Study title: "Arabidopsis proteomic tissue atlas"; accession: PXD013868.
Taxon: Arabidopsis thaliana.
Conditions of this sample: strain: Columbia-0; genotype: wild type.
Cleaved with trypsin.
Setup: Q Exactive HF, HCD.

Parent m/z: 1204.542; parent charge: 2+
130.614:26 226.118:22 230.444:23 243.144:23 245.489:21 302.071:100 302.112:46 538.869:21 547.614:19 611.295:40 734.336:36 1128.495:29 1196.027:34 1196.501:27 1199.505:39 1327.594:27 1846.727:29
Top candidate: YGVNKGDEAFQAEIC(+57.02)DIYC(+57.02)R - 90%
Molecular formula: C103H154N28O35S2
Calculated mass: 2407.0573 Da
Matched intensity: 37%
Bonds covered: 5 of 19
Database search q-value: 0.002
Precursor neutral mass: 2407.069 Da
Assignments: {"611.295": "y4", "1128.495": "y8", "1199.505": "y9 +A", "1327.594": "y10 +Q", "734.336": "b7", "1196.027": "precursor-NH3++"}